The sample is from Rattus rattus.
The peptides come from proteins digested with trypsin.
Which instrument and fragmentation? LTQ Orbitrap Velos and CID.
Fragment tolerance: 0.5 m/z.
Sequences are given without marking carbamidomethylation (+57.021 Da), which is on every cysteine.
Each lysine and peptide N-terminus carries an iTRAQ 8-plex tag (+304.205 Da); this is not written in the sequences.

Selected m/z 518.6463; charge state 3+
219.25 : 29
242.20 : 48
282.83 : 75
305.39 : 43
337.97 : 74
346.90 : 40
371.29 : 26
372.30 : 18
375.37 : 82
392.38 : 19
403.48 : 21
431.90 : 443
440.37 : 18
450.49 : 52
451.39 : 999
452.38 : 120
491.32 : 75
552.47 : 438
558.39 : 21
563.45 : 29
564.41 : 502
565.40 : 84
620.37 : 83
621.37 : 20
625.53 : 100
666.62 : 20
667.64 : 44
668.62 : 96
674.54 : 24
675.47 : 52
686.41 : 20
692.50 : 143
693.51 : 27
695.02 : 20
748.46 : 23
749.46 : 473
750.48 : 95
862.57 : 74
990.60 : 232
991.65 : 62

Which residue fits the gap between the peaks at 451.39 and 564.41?
Taking the difference yields 113.02, in agreement with leucine or isoleucine (L/I), residue mass 113.08.

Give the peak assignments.
y2(2+) = 282.83, y3(2+) = 346.90, b4(2+) = 375.37, b1 = 392.38, y4(2+) = 403.48, b5(2+) = 431.90, y1 = 451.39, y1 M+1 = 452.38, b2 = 491.32, b7(2+) = 552.47, y2 = 564.41, y2 M+1 = 565.40, b3 = 620.37, b3 M+1 = 621.37, y3-H2O = 674.54, y3-NH3 = 675.47, y3 = 692.50, y3 M+1 = 693.51, b4 = 749.46, b4 M+1 = 750.48, b5 = 862.57, b6 = 990.60, b6 M+1 = 991.65

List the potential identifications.
SVEELQLK
ID confidence: near certain
Also possible: n/a

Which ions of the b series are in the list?
b1, b2, b3, b4, b5, b6 and b7.

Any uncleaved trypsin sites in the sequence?
Zero.

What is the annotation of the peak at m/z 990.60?
The ion b6 gives the peak at m/z 990.60; it corresponds to the first 6 residues (SVEELQ), charge 1+.